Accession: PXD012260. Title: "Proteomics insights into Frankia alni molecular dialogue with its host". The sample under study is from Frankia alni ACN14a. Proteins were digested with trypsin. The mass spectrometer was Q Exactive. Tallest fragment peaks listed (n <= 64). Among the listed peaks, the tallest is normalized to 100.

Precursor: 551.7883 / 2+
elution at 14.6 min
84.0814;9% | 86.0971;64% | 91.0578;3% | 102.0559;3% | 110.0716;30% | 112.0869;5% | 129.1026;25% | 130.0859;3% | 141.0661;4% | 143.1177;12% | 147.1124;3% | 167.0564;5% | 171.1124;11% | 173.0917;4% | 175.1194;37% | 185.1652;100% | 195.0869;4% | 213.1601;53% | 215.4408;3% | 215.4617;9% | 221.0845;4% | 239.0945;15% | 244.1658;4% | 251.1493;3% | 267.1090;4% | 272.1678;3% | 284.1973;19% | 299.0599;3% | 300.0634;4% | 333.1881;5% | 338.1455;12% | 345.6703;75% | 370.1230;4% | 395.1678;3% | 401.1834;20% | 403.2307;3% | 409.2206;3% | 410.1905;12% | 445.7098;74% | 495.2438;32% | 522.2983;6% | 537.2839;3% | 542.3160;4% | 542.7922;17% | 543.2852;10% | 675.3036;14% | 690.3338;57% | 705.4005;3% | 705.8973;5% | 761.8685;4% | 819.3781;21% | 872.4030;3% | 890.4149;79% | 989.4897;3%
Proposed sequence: LVAEHGYTGR [high]
Mods: none
Error: +4.8 ppm
Share of listed intensity explained: 81%
Bonds covered: 6 of 9
Organism: Frankia alni
Observed mass: 1101.562 Da
Ion assignments: [(86.0971, "imm(L/I)"), (102.0559, "imm(E)"), (110.0716, "imm(H)"), (112.0869, "imm(R-NH3)"), (143.1177, "internal VA-CO"), (171.1124, "internal VA"), (175.1194, "y1"), (185.1652, "a2"), (195.0869, "internal HG"), (213.1601, "b2"), (267.1090, "internal EH"), (284.1973, "b3"), (333.1881, "y3"), (338.1455, "internal AEH"), (345.6703, "y6(2+)"), (395.1678, "internal AEHG"), (401.1834, "y7-H2O(2+)"), (410.1905, "y7(2+)"), (445.7098, "y8(2+)"), (495.2438, "y9(2+)"), (690.3338, "y6"), (819.3781, "y7"), (872.4030, "y8-H2O"), (890.4149, "y8"), (989.4897, "y9")]